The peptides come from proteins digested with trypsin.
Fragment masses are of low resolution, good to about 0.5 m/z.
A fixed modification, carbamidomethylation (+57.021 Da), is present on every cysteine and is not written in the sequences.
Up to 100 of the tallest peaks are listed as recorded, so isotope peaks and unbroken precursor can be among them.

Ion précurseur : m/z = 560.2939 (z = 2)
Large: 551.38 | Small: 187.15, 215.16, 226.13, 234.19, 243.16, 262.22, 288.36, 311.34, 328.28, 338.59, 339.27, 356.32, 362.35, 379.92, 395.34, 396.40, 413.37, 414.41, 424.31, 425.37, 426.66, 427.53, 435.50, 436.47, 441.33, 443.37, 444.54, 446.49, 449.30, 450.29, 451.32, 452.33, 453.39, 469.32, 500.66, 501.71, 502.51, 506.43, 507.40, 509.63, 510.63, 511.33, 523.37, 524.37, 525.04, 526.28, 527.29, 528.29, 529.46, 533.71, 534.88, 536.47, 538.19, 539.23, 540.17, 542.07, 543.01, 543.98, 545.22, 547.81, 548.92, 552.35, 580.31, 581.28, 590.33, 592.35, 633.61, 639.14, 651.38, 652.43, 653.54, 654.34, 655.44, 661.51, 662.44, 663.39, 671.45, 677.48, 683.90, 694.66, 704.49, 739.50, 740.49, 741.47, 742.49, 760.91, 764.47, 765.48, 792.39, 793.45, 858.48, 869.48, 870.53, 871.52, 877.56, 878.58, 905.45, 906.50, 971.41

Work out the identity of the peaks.
449.30 y_4 | 580.31 y_5 +M | 651.38 y_6 +A | 764.47 y_7 +L | 877.56 y_8 +L | 339.27 b_3-NH3 | 452.33 b_4-NH3 | 523.37 b_5-NH3 | 654.34 b_6-NH3 | 551.38 prec-H2O++ | 450.29 y_4 13C | 453.39 b_4-NH3 13C | 524.37 b_5-NH3 13C | 581.28 y_5 13C | 652.43 y_6 13C | 655.44 b_6-NH3 13C | 765.48 y_7 13C | 878.58 y_8 13C

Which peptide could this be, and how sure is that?
QNLLAMSQSK, very strong

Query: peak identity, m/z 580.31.
m/z 580.31 = y_5; the last 5 residues (MSQSK), charge 1+.

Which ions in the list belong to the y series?
y4, y5, y6, y7 and y8.

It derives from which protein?
beta-N-acetylhexosaminidase (A0A8W8HTQ4), residues 196 to 205; the same sequence is also encoded elsewhere (other genes: 6).